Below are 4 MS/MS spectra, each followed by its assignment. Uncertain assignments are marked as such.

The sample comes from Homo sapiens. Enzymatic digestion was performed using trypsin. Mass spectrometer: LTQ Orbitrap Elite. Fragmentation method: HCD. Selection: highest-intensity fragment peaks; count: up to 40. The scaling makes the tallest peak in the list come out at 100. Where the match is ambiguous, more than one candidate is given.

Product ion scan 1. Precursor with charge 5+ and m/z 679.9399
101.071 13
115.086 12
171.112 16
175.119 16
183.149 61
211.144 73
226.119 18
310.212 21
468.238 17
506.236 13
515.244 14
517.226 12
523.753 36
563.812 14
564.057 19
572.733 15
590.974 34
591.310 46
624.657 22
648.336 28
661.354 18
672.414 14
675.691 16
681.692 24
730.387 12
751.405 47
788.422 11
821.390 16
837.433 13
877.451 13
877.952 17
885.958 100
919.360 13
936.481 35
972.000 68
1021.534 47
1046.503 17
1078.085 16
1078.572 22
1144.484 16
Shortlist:
* GSAS(ph)PHKSSPQPLVATPSQHHQQQQQQIKR | 0.55
* GSASPHKSS(ph)PQPLVATPSQHHQQQQQQIKR | 0.15
* GS(ph)ASPHKSSPQPLVATPSQHHQQQQQQIKR | 0.10
* GSASPHKS(ph)SPQPLVATPSQHHQQQQQQIKR | 0.05
Observed mass: 3394.663 Da
Ions assigned (best match): {"y1": 175.119, "y5": 672.414, "y10(2+)": 661.354, "y13(2+)": 837.433, "y14(2+)": 885.958, "y14(3+)": 590.974, "y15(2+)": 936.481, "y15(3+)": 624.657, "y16(2+)": 972.000, "y16(3+)": 648.336, "y17(2+)": 1021.534, "y18(2+)": 1078.085, "y19(3+)": 751.405, "b9": 919.360, "b11": 1144.484, "y14-NH3(2+)": 877.451, "b9-H3PO4": 821.390, "b11-H3PO4": 1046.503, "b11-H3PO4(2+)": 523.753, "internal-VA": 171.112, "internal-PL-CO": 183.149, "internal-PL": 211.144, "internal-PQ": 226.119, "internal-PLV": 310.212, "immonium Q": 101.071, "y14(3+) iso1": 591.310, "y14-NH3(2+) iso1": 877.952}

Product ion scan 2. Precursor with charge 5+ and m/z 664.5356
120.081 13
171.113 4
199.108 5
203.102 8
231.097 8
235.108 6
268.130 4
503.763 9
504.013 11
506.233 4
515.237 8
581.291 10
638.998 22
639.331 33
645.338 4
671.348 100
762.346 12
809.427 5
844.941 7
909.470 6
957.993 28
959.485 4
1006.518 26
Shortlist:
* TEM(ox)KQGAPTSFLPPEASQLKPDRQQFQSR | 0.90
PTMs: oxidation on M3
Mass error: -1.4 ppm
Explained intensity: 92%
Bonds covered: 10 of 28
Observed mass: 3317.642 Da
Ions assigned: {"y9(2+)": 581.291, "y10(2+)": 645.338, "y13(2+)": 809.427, "y14(2+)": 844.941, "y15(2+)": 909.470, "y16(2+)": 957.993, "y16(3+)": 638.998, "y17(2+)": 1006.518, "y17(3+)": 671.348, "b2": 231.097, "b4": 506.233, "b7": 762.346, "b10-H2O(2+)": 515.237, "a2": 203.102, "internal-PT-CO": 171.113, "internal-PT": 199.108, "internal-SF": 235.108, "immonium F": 120.081, "y16(3+) iso1": 639.331}

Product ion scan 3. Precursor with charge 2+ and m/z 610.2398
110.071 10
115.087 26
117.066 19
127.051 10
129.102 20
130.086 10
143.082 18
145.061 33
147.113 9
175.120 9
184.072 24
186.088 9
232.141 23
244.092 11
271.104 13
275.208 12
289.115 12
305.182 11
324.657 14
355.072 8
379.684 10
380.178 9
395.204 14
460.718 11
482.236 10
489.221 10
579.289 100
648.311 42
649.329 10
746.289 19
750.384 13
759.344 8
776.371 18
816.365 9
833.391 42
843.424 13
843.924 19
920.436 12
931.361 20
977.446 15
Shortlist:
* GSGSGQS(ph)PSYGR | 0.99
PTMs: phosphorylation on S7
Mass error: -1.3 ppm
Explained intensity: 66%
Bonds covered: 8 of 11
Observed mass: 1218.465 Da
Ions assigned: {"y1": 175.120, "y2": 232.141, "y3": 395.204, "y4": 482.236, "y5": 579.289, "y6": 746.289, "y8": 931.361, "b2": 145.061, "b4": 289.115, "y6-H3PO4": 648.311, "y6-H3PO4(2+)": 324.657, "y7-H3PO4": 776.371, "y8-H3PO4": 833.391, "y9-H3PO4(2+)": 460.718, "y10-H3PO4": 977.446, "y10-H3PO4(2+)": 489.221, "b2-H2O": 127.051, "b3-H2O": 184.072, "b4-H2O": 271.104, "a2": 117.066, "internal-GQ": 186.088}

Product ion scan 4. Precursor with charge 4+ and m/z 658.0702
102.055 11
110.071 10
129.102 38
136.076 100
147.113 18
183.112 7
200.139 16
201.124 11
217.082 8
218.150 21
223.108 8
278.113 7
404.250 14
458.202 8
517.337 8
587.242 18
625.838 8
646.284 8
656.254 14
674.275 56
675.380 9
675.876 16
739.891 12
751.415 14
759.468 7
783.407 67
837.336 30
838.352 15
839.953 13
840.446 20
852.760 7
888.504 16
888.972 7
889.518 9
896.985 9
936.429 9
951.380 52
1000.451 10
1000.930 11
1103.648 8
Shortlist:
* GREDESYNISEVM(ox)SKEEILSVAK | 0.99
PTMs: oxidation on M13
Mass error: -2.7 ppm
Explained intensity: 82%
Bonds covered: 16 of 22
Observed mass: 2628.252 Da
Ions assigned: {"y1": 147.113, "y2": 218.150, "y4": 404.250, "y5": 517.337, "y7": 759.468, "y8": 888.504, "y10": 1103.648, "y11(2+)": 625.838, "y12(2+)": 675.380, "y13(2+)": 739.891, "y14(2+)": 783.407, "y15(2+)": 839.953, "y16(2+)": 896.985, "b4": 458.202, "b5": 587.242, "b6": 674.275, "b7": 837.336, "b8": 951.380, "y1-H2O": 129.102, "y2-H2O": 200.139, "y2-NH3": 201.124, "y14-CH4SO(2+)": 751.415, "b6-H2O": 656.254, "a6": 646.284, "internal-ES": 217.082, "internal-YN": 278.113, "immonium E": 102.055, "immonium Y": 136.076}